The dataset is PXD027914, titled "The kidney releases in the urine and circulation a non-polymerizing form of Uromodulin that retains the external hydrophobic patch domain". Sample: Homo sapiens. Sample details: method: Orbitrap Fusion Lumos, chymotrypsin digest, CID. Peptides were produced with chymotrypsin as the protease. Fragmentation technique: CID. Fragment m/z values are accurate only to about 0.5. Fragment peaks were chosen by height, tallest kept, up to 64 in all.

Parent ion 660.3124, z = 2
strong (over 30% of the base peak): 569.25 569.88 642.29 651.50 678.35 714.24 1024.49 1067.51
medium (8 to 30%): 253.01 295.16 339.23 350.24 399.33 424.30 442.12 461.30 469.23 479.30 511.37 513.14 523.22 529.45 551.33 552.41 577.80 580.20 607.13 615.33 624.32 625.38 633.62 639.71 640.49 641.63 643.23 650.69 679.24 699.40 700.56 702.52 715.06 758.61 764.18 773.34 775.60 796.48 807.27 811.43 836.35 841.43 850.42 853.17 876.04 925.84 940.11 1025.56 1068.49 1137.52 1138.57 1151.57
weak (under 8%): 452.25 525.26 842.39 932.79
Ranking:
  TTFEYPNTISF	near certain
Chemical formula: C62H86N12O20 | Monoisotopic mass: 1318.6081 Da | Explained intensity: 38% | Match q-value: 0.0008 | Organism: Homo sapiens | Observed mass: 1318.610 Da | Residues whose order the peaks leave open: T1-F3, P6-I9, S10-F11
Peak labels: 253.01 [y2] | 350.24 [b3] | 461.30 [b4-H2O] | 479.30 [b4] | 624.32 [b5-H2O] | 642.29 [b5] | 643.23 [b5 M+1] | 651.50 [p-H2O²⁺] | 678.35 [y6] | 679.24 [y6 M+1] | 836.35 [b7-NH3] | 841.43 [y7] | 842.39 [y7 M+1] | 1067.51 [b9] | 1068.49 [b9 M+1] | 1137.52 [b10-NH3] | 1138.57 [b10-NH3 M+1]